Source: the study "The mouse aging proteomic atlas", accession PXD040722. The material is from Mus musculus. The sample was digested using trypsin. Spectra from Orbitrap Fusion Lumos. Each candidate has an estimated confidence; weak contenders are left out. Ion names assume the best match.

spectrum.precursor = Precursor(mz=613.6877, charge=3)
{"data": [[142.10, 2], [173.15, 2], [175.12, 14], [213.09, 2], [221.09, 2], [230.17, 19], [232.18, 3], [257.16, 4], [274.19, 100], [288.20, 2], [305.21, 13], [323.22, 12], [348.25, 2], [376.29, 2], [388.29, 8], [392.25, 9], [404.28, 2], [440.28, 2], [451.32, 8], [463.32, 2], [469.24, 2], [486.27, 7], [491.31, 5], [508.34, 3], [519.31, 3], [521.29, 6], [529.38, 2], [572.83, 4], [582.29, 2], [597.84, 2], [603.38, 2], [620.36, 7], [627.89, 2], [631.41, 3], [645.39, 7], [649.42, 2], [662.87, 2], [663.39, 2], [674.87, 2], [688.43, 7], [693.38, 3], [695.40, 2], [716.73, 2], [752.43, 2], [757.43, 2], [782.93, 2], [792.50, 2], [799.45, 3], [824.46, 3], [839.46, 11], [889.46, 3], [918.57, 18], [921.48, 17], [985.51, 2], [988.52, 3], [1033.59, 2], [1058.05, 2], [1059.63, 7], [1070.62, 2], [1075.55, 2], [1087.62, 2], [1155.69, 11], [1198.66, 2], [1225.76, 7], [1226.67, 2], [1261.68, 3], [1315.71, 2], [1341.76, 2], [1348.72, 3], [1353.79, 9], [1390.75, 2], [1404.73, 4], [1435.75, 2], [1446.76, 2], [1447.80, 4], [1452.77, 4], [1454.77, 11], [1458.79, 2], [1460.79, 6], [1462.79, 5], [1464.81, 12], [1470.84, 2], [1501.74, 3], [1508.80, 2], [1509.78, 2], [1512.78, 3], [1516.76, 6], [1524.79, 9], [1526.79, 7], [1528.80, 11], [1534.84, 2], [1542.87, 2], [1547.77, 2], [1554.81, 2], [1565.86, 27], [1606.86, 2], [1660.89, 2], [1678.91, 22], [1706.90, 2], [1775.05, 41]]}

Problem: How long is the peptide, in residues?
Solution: Residues: 11.

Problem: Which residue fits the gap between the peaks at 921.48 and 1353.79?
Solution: Measured gap 432.31 versus residue mass 432.30: a match to lysine (K) with a TMTpro tag.

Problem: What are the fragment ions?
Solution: 175.12 [y1], 257.16 [y2-NH3], 274.19 [y2], 305.21 [cleaved tag], 392.25 [b1], 463.32 [a2], 469.24 [y4-NH3], 486.27 [y4], 491.31 [b2], 645.39 [int. DK[TMTpro]P], 674.87 [y9 2+], 824.46 [b10-NH3 2+], 918.57 [y5], 921.48 [b6], 1033.59 [y6], 1348.72 [y9], 1353.79 [b7], 1447.80 [y10], 1565.86 [b9]

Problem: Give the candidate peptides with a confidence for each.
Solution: [TMTpro]-SVSVEDK[TMTpro]PDVR, 0.99

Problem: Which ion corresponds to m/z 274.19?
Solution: Assignment for m/z 274.19: y2, i.e. the last 2 residues (VR), charge 1+.

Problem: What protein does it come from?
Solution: Stonin-2 (Ston2, Q8BZ60), residues 846 to 856.

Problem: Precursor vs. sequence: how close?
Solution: From the calculated m/z, 613.6871, an error of +1.0 ppm follows.